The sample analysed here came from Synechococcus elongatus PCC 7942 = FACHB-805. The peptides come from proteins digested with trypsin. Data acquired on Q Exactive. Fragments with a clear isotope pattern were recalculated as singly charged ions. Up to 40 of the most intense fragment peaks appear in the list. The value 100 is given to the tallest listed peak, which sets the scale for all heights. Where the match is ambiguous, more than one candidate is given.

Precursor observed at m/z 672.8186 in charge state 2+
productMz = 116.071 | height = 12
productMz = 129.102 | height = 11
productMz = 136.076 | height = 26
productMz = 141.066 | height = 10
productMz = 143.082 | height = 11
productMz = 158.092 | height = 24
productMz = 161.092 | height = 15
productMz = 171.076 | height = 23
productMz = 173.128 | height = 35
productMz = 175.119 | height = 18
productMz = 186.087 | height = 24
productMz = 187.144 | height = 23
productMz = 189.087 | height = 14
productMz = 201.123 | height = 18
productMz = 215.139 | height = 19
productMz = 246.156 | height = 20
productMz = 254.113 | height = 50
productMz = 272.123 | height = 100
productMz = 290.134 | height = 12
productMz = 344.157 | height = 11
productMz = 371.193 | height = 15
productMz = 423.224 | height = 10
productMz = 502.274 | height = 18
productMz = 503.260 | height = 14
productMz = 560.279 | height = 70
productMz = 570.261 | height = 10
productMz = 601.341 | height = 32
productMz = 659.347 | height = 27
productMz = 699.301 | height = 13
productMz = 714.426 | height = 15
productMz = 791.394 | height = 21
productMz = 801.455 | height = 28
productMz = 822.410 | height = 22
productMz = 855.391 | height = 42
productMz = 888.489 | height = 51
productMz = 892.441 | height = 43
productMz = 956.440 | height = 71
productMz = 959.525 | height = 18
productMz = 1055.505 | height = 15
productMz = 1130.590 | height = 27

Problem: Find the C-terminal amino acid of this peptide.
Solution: It is lysine (K).

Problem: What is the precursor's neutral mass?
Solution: Computed: 1343.623 Da. Method: (m/z − 1.00728) × 2.

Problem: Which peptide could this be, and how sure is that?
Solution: {"STTVTGVEM(ox)FQ(deam)K": "near certain, 98%"}

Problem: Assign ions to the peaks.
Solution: y1-H2O = 129.102, a2 = 161.092, b2-H2O = 171.076, b2 = 189.087, b3-H2O = 272.123, b3 = 290.134, b4-H2O = 371.193, y3 = 423.224, y4 = 570.261, y5 = 699.301, y7-CH4SO = 791.394, y7 = 855.391, y8-CH4SO = 892.441, y8 = 956.440, y9 = 1055.505

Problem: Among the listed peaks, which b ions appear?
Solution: b2 and b3.